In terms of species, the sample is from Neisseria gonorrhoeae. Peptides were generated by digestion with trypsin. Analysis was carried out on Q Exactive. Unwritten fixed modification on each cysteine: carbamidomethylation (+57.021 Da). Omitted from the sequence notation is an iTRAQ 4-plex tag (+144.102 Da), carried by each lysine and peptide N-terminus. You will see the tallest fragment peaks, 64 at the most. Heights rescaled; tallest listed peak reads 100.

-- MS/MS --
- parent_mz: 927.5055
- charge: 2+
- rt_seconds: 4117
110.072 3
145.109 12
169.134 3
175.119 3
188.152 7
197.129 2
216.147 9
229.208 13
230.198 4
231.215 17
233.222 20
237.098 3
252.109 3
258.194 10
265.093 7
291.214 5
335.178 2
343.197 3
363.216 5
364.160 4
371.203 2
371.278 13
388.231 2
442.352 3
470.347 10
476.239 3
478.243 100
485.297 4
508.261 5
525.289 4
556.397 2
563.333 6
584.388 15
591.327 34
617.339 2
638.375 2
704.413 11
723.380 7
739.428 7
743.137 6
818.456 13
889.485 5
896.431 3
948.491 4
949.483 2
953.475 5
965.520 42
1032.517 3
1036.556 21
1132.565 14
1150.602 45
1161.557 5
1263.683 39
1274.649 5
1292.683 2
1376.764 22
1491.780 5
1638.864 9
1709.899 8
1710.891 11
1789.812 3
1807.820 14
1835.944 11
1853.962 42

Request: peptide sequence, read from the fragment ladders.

Since the precursor at m/z 927.5055 has charge 2+, its neutral mass is 1852.996 Da.

y fragments, read from the C-terminus, starting with one water and one proton (19.018):
y1 175.119: +156.101 = R
y3 388.231: +213.112 = maybe G + R, or N + V; order not shown
y4 525.289: +137.058 = H
y5 638.375: +113.086 = L/I
y6 739.428: +101.053 = T
y8 965.520: +226.092 = maybe E + P; order not shown
y9 1036.556: +71.036 = A
y10 1150.602: +114.046 = N
y11 1263.683: +113.081 = L/I
y12 1376.764: +113.081 = L/I
y14 1638.864: +262.100 = maybe D + F, or M + M; order not shown
Difference between MH+ and the last y ion: 215.14 = A with the terminal +144.10

We read the b series from the N-terminus, starting from a proton (1.007):
b1 216.147: +215.140 = A with the terminal +144.10
b2 363.216: +147.069 = F
b3 478.243: +115.027 = D
b4 591.327: +113.084 = L/I
b5 704.413: +113.086 = L/I
b6 818.456: +114.043 = N
b7 889.485: +71.029 = A

Together the steps give AFDLLNA<gap 226.092>TLH<gap 213.112>R, with each open stretch written as its mass. Leu and Ile weigh the same, so both are written L.

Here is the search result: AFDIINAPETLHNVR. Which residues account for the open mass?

226.092 = PE (calculated 226.095)
213.112 = NV (calculated 213.111)
Whole peptide: calculated 1852.992 Da, measured 1852.996.

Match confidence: confident
Marked peaks: 110.07: immonium H; 145.11: intact tag; 175.12: y1; 188.15: a1; 216.15: b1; 252.11: internal HN; 363.22: b2; 371.20: y3-NH3; 388.23: y3; 478.24: b3; 508.26: y4-NH3; 525.29: y4; 563.33: a4; 591.33: b4; 638.38: y5; 704.41: b5; 739.43: y6; 818.46: b6; 889.49: b7; 948.49: y8-NH3; 965.52: y8; 1036.56: y9; 1150.60: y10; 1263.68: y11; 1376.76: y12; 1638.86: y14